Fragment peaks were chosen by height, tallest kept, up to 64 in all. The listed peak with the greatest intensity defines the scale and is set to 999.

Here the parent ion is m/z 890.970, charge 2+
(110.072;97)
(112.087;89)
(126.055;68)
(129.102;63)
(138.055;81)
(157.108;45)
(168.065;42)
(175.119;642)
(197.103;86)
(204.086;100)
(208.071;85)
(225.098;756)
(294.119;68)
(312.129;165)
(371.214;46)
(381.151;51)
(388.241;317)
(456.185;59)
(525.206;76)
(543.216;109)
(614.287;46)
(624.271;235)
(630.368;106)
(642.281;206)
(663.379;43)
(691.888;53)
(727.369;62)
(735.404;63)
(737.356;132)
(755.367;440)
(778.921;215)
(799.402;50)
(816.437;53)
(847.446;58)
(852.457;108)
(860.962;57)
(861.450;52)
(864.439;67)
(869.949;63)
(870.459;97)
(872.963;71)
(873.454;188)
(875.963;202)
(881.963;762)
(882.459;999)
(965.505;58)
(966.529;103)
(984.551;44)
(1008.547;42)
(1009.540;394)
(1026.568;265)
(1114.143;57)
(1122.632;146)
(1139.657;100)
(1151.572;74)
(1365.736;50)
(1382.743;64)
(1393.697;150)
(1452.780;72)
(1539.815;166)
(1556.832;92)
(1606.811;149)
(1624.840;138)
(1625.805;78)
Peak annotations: 175.119 is y1 +R, 388.241 is y3 +GR, 630.368 is y5 +LE, 816.437 is y7 +GE, 1026.568 is y9 +PL, 1139.657 is y10 +L, 663.379 is y12++ +SV, 691.888 is y13++ +G, 735.404 is y14++ +S, 1556.832 is y15 +S, 778.921 is y15++, 847.446 is y16++ +H, 225.098 is b2 +SH, 312.129 is b3 +S, 456.185 is b5 +SG, 543.216 is b6 +S, 642.281 is b7 +V, 755.367 is b8 +L, 965.505 is b10 +PL, 1151.572 is b12 +GE, 1393.697 is b14 +LE, 1606.811 is b16 +GR, 157.108 is y1-H2O, 371.214 is y3-NH3, 799.402 is y7-NH3, 1008.547 is y9-H2O, 1009.540 is y9-NH3, 1122.632 is y10-NH3, 1365.736 is y13-NH3, 1452.780 is y14-NH3, 1539.815 is y15-NH3, 294.119 is b3-H2O, 381.151 is b4-H2O, 525.206 is b6-H2O, 624.271 is b7-H2O, 737.356 is b8-H2O, 197.103 is a2, 614.287 is a7, 727.369 is a8, 881.963 is p-H2O++, 882.459 is p-NH3++, 110.072 is immonium H, 112.087 is immonium R-NH3
Suggested sequence: SHSSGSVLPLGELEGRR, 0.99
PTMs: none
Monoisotopic mass: 1779.9228 Da
Cleavages seen: 12 of 16
Source protein: Macrophage colony-stimulating factor 1 (CSF1, P09603)
Location: 428-444
Taxon: Homo sapiens
Measured neutral mass: 1779.925 Da
Residues the ladder does not order: P9-L10, G11-E12, L13-E14, G15-R16

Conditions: The sample was taken from Homo sapiens. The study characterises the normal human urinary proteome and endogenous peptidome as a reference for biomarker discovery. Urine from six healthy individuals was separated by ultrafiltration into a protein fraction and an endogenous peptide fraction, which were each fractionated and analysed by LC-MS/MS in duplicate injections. Experimental condition: material: urine; clinical group: healthy; extract: protein fraction (ultrafiltration retentate, digested); fraction: fraction 7-9; method: LC-MS/MS, Q Exactive. Ion dissociation was performed by HCD.